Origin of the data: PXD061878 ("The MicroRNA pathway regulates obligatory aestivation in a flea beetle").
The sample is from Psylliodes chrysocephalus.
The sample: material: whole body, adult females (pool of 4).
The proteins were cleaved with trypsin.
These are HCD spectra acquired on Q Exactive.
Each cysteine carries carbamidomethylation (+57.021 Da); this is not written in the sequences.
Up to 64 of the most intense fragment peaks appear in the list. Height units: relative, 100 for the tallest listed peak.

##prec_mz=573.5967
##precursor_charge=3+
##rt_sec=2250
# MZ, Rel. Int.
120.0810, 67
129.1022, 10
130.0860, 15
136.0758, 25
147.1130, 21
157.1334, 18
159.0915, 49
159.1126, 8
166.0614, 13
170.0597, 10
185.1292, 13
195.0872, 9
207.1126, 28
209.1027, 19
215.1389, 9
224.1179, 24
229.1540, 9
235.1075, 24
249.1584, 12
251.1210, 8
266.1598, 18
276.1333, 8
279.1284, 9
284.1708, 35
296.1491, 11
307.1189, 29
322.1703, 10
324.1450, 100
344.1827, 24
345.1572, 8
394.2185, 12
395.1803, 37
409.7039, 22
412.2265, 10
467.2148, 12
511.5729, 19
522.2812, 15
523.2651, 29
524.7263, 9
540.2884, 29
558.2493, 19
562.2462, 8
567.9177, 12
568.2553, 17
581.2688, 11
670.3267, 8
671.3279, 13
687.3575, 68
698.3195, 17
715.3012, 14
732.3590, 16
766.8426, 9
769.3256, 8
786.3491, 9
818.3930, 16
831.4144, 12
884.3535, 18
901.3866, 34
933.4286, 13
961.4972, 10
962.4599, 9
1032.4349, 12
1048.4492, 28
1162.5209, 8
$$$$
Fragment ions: 147.1130 (y1 +K) | 284.1708 (y2 +H) | 412.2265 (y3 +Q) | 540.2884 (y4 +Q) | 687.3575 (y5 +F) | 344.1827 (y5++) | 818.3930 (y6 +M) | 409.7039 (y6++) | 933.4286 (y7 +D) | 467.2148 (y7++) | 1048.4492 (y8 +D) | 524.7263 (y8++) | 581.2688 (y9++ +I) | 698.3195 (y11++ +AY) | 766.8426 (y12++ +H) | 324.1450 (b2 +WH) | 395.1803 (b3 +A) | 558.2493 (b4 +Y) | 671.3279 (b5 +I) | 786.3491 (b6 +D) | 901.3866 (b7 +D) | 1032.4349 (b8 +M) | 129.1022 (y1-H2O) | 130.0860 (y1-NH3) | 266.1598 (y2-H2O) | 394.2185 (y3-H2O) | 523.2651 (y4-NH3) | 670.3267 (y5-NH3) | 296.1491 (a2) | 567.9177 (precursor-NH3+++) | 207.1126 (AY-CO internal) | 209.1027 (HA internal) | 235.1075 (AY internal) | 276.1333 (FQ internal) | 120.0810 (imm F) | 136.0758 (imm Y) | 159.0915 (imm W) | 568.2553 (precursor-NH3+++ iso1)
Best candidate: WHAYIDDMFQQHK [confident, 99%]
PTMs: none
Calculated mass: 1717.7671 Da
Precursor error: +0.7 ppm
Bonds covered: 12 of 12
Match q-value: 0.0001
Source protein: Tyrosinase copper-binding domain-containing protein (PSYICH_LOCUS2862, A0A9P0CNQ5)
Position in protein: 404-416
Order not fixed by the main ion series: none